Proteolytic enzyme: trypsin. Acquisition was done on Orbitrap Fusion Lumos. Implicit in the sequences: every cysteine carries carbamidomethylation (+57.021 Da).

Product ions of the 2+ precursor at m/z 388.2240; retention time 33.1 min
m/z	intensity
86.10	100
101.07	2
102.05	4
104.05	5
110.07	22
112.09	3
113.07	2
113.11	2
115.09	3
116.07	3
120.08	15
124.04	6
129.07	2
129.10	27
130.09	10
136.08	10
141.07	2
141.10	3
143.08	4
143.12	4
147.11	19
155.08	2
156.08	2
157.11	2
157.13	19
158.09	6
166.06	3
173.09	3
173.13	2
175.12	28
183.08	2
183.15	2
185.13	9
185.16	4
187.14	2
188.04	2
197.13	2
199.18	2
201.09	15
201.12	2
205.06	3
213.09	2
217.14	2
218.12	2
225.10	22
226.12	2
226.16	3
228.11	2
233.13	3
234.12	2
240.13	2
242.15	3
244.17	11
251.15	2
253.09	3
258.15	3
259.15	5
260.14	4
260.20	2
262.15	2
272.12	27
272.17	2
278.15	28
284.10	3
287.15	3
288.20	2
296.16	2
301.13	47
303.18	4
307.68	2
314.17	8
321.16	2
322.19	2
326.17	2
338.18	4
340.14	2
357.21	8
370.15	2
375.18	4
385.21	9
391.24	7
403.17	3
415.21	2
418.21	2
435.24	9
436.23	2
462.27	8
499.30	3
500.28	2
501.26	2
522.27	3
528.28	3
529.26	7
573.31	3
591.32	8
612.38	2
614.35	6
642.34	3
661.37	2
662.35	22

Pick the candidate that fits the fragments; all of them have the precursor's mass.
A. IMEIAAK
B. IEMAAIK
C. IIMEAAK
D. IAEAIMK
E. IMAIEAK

Candidate D, IAEAIMK.

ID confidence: confident, 99%
Labelled peaks: 86.10 (imm(L/I)); 102.05 (imm(E)); 104.05 (imm(M)); 129.10 (y1-H2O); 130.09 (y1-NH3); 147.11 (y1); 157.13 (a2); 185.13 (b2); 260.14 (y2-H2O); 272.12 (internal AEA); 278.15 (y2); 296.16 (y5(2+)); 314.17 (b3); 357.21 (a4); 385.21 (b4); 391.24 (y3); 462.27 (y4); 573.31 (y5-H2O); 591.32 (y5); 662.35 (y6)
Probable co-eluting peptide: SMRPGLSPYR (3+, m/z 388.54): 175.12 (y1); 338.18 (y2); 375.18 (b3); 435.24 (y3); 522.27 (y4); 529.26 (b5); 642.34 (b6)